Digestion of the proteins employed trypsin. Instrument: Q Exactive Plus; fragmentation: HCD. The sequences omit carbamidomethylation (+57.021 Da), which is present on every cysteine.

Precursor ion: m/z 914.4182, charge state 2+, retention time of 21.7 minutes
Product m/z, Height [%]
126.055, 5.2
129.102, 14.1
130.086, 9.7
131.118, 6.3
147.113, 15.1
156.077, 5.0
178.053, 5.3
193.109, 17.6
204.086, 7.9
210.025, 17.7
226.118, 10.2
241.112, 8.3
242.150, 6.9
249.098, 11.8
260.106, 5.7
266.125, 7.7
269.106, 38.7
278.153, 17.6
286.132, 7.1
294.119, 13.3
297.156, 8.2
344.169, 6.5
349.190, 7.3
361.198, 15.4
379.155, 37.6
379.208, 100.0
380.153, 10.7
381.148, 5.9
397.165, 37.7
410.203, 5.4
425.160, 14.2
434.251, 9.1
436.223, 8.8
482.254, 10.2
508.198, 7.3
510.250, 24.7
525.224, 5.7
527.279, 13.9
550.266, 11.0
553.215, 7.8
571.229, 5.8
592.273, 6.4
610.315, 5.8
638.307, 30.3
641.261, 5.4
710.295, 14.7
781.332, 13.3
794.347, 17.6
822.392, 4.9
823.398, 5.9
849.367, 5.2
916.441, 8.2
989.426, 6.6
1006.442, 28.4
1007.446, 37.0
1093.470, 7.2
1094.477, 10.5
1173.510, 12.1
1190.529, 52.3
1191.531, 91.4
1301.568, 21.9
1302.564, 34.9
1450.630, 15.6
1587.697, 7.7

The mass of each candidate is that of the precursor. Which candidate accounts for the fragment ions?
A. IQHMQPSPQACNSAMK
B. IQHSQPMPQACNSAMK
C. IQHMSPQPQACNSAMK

A. Number of matched b and y ions: 15 for A, 11 for B and 12 for C.

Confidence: very strong
Fragment annotation: y1-H2O 129.102, y1-NH3 130.086, y1 147.113, int QP 226.118, int HM-CO 241.112, b2 242.150, int MQ 260.106, int QH 266.125, int HM 269.106, y2 278.153, int PQA 297.156, y3 349.190, b3-H2O 361.198, b3 379.208, int QHM 397.165, int QPSP 410.203, y4 436.223, a4 482.254, b4 510.250, int QHMQ 525.224, y5 550.266, int PQACN 571.229, a5 610.315, b5 638.307, y6 710.295, y7 781.332, b7 822.392, y15-NH3²⁺ 849.367, y9-NH3 989.426, y9 1006.442, y10 1093.470, y11-NH3 1173.510, y11 1190.529, y12-NH3 1301.568, y12-NH3+i 1302.564